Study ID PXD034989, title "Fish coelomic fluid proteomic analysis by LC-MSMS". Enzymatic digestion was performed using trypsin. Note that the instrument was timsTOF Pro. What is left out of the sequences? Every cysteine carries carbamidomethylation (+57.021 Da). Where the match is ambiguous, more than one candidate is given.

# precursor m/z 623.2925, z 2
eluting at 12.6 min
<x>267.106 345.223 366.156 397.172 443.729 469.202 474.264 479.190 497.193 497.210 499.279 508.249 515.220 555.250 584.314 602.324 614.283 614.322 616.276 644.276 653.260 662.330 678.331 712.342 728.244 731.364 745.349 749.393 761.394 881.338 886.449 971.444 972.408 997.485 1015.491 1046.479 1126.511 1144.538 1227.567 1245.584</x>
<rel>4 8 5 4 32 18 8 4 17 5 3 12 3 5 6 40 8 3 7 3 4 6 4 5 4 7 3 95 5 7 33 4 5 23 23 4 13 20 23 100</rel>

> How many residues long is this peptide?
The peptide has 10 residues.

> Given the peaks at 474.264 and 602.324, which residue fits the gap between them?
The step is 128.060; glutamine (Q) has residue mass 128.059 and matches it.

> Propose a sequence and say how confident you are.
TEEHFQEAVR
Chance of being right: 99%

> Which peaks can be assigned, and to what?
345.223 is y3, 474.264 is y4, 602.324 is y5, 749.393 is y6, 886.449 is y7, 443.729 is y7++, 1015.491 is y8, 508.249 is y8++, 1144.538 is y9, 497.193 is b4, 972.408 is b8, 584.314 is y5-H2O, 997.485 is y8-H2O, 1126.511 is y9-H2O, 479.190 is b4-H2O, 469.202 is a4, 614.283 is precursor-H2O++, 1245.584 is precursor, 267.106 is EH internal

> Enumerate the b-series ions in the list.
b4 and b8.

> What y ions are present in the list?
y3, y4, y5, y6, y7, y8 and y9.